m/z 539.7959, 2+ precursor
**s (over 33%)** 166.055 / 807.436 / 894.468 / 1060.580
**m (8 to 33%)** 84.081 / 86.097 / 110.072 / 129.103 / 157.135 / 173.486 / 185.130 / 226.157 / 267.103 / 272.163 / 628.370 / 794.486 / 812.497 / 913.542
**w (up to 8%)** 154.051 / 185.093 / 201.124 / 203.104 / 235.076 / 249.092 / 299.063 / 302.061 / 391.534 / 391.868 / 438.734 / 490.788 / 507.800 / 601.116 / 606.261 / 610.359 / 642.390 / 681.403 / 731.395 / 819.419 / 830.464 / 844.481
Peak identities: y1 = 166.06, y2 = 267.10, y7 = 807.44, y8 = 894.47, b2 = 185.13, b3 = 272.16, b8 = 812.50, b9 = 913.54, y2-64 = 203.10, y2-18 = 249.09, y8-64 = 830.46, y8-18^2 = 438.73, b7-18 = 681.40, b8-18 = 794.49, a2 = 157.14, p-64^2 = 507.80, SP internal = 185.09, LS internal = 201.12, PK internal = 226.16, PKTTIT internal = 642.39, imm(K-17) = 84.08, imm(L/I) = 86.10
Interpretation: ALSPKTTITM[Oxidation]
P(correct): 0.90
Formula: C46H83N11O16S; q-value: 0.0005; Source protein: Protein FAM98B (FAM98B, Q52LJ0)

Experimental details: Sample species: Homo sapiens. Recorded for this sample: run type: fraction series; strain: SK-N-MC expressing HLA-A*02:01; material: cells; health: Ewing sarcoma; treatment: untreated; extract: HLA class I peptides (bb7.2 immunoprecipitation); fraction: 7. The experiment did not involve protease digestion of the sample. Tandem mass spectra were obtained on Orbitrap Fusion.